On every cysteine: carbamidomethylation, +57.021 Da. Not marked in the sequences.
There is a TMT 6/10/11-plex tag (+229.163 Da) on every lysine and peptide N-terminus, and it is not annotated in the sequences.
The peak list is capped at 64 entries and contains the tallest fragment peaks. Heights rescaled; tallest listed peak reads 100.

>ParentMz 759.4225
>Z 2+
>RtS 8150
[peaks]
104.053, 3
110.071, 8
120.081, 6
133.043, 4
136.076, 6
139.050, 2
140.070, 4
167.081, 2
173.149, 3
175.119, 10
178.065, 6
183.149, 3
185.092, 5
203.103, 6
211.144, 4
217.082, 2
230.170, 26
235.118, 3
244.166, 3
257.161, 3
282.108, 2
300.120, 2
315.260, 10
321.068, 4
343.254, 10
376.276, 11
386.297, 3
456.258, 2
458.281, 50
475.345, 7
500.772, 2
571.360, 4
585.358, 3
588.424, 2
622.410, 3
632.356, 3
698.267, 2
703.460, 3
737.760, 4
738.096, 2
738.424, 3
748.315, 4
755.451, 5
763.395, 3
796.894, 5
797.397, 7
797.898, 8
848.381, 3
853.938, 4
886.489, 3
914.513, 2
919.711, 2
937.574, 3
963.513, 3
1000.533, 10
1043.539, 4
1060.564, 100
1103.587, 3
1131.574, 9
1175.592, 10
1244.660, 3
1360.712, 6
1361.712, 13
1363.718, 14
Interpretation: IDPSIMGGMIVR 0.99
Modifications: only the fixed ones
Mass error: -0.3 ppm
Share of listed intensity explained: 60%
Source protein: ATP synthase peripheral stalk subunit OSCP, mitochondrial (ATP5PO, A0ABI7YNG7)
Organism: Felis catus
Order not shown by the fragments: S4-I5
Marked peaks: y1 175.119, y6 632.356, y7 763.395, y9 963.513, y10 1060.564, y11 1175.592, b1 343.254, b2 458.281, b5 755.451, b6 886.489, b8 1000.533, b9 1131.574, b10 1244.660, y2-NH3 257.161, y10-NH3 1043.539, a1 315.260, a9 1103.587, internal PS-H2O 167.081, internal PS 185.092, internal DPS-H2O 282.108, internal DPS 300.120, immonium M 104.053, intact tag 230.170

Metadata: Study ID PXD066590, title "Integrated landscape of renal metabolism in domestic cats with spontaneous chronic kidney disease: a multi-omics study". The sample was taken from Felis catus. The sample: material: kidney medulla. The enzyme used for digestion was trypsin. The mass spectrometer was Orbitrap Fusion Lumos.